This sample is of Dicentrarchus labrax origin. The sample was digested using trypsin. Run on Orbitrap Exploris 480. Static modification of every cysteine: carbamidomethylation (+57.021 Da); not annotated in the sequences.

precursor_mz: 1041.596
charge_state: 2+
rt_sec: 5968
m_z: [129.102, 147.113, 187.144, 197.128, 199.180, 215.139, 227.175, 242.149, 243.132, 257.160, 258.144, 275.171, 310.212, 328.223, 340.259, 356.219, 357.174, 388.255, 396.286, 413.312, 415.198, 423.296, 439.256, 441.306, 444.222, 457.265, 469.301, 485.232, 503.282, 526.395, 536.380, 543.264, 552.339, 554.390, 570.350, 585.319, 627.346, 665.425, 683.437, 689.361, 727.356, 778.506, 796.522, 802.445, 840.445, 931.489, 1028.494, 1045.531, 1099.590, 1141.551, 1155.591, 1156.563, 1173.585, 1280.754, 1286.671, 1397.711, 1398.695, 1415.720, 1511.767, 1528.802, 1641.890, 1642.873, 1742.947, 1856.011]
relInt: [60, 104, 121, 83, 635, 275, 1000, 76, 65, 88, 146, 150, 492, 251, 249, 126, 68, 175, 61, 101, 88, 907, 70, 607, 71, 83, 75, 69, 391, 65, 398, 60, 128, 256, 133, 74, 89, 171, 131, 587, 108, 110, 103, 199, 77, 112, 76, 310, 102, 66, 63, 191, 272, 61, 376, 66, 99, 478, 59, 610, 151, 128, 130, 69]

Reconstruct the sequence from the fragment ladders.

Neutral precursor mass: 2081.177 Da, from m/z 1041.596 at charge 2+.

The y-ion series, read from the C-terminus, with a start of 19.018 (water plus a proton):
y1 147.113: +128.095 = K
y2 275.171: +128.058 = Q
y3 388.255: +113.084 = L/I
y4 503.282: +115.027 = D
y5 689.361: +186.079 = W
y6 802.445: +113.084 = L/I
y7 931.489: +129.044 = E
y8 1045.531: +114.042 = N
y9 1173.585: +128.054 = Q
y10 1286.671: +113.086 = L/I
y11 1415.720: +129.049 = E
y12 1528.802: +113.082 = L/I
y13 1641.890: +113.088 = L/I
y15 1856.011: +214.121 = a gap that fits L/I + T (order open)
Intact peptide (MH+) less the final y ion: 226.17 = a gap consistent with L/I + L/I

We read the b series from the N-terminus, starting from a proton (1.007):
b2 227.175: +226.168 = a gap consistent with L/I + L/I
b3 340.259: +113.084 = L/I
b4 441.306: +101.047 = T
b5 554.390: +113.084 = L/I
b7 796.522: +242.132 = a gap that fits E + L/I, or K + N (order open)
b(n) 1280.754: +484.232 = a gap (residues unknown)

Combined: [226.168]LTLLELQNELWDLQK. These steps give only the mass of each gap. I and L are not distinguished.

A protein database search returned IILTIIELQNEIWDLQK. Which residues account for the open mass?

The gap of 226.168 is II, calculated 226.168.
Its calculated mass is 2081.177 Da, and the precursor gives 2081.177.

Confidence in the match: very strong, 99%
Ion assignments:
129.102: y1-H2O
147.113: y1
187.144: int LT-CO
197.128: int LT-H2O
199.180: a2
215.139: int LT
227.175: b2
242.149: int LQ
243.132: int IE
257.160: y2-H2O
258.144: y2-NH3
275.171: y2
310.212: int ILT-H2O
328.223: int ILT
340.259: b3
356.219: int IIE
357.174: int NEI
388.255: y3
413.312: a4
415.198: int IWD
423.296: b4-H2O
441.306: b4
457.265: int TIIE
469.301: int IIEL
485.232: int ELQN
503.282: y4
526.395: a5
536.380: b5-H2O
554.390: b5
689.361: y5
778.506: b7-H2O
796.522: b7
802.445: y6
931.489: y7
1045.531: y8
1156.563: y9-NH3
1173.585: y9
1280.754: b11
1286.671: y10
1397.711: y11-H2O
1398.695: y11-NH3
1415.720: y11
1511.767: y12-NH3
1528.802: y12
1641.890: y13
1856.011: y15